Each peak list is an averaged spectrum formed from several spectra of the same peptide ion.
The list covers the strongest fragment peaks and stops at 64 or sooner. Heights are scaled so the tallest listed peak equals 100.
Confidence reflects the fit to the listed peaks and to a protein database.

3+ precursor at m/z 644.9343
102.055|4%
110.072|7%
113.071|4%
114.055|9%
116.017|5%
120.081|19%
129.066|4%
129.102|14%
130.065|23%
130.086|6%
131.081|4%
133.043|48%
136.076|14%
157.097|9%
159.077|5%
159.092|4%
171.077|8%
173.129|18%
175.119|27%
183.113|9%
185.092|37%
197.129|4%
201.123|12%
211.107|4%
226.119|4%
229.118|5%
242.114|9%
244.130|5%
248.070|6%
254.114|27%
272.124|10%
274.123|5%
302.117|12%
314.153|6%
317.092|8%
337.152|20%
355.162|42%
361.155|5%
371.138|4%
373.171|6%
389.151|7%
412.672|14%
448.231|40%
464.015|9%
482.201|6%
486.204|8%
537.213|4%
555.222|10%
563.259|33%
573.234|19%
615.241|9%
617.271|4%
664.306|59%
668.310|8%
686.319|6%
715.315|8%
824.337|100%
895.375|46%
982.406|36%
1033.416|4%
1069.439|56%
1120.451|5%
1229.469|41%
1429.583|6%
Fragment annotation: 824.337 -> y6; 664.306 -> y5; 1069.439 -> y9; 133.043 -> imm. C(cam); 895.375 -> y7; 355.162 -> b4-H2O; 1229.469 -> y10; 448.231 -> y3; 185.092 -> b2; 982.406 -> y8; 563.259 -> y4; 254.114 -> b3-H2O; 175.119 -> y1; 573.234 -> b6-H2O; 173.129 -> internal SI-CO; 412.672 -> y6(2+); 201.123 -> internal SI; 272.124 -> b3; 183.113 -> internal SI-H2O; 114.055 -> b1; 157.097 -> a2; 615.241 -> y10(2+); 486.204 -> b5-H2O; 389.151 -> internal DSW; 686.319 -> b7-H2O; 248.070 -> internal C(+57.02)S; 1429.583 -> y12; 373.171 -> b4; 361.155 -> internal SIC(+57.02); 244.130 -> a3; 274.123 -> internal IC(+57.02); 159.077 -> internal AS; 159.092 -> imm. W; 131.081 -> internal AS-CO; 371.138 -> internal DSW-H2O
Suggested sequence: (+42.01)-AASTMSIC(+57.02)SSAC(+57.02)TDSWR
Chance of being right: 99%
Intensity explained: 76%
Bond coverage: 14 of 16
Protein match: Keratin-associated protein 10-10 (KRTAP10-10, P60014)
Species: Homo sapiens
Residues the ladder does not order: S6-I7, S15-W16

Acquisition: Biological source: Homo sapiens. For these spectra the fragmentation method was HCD.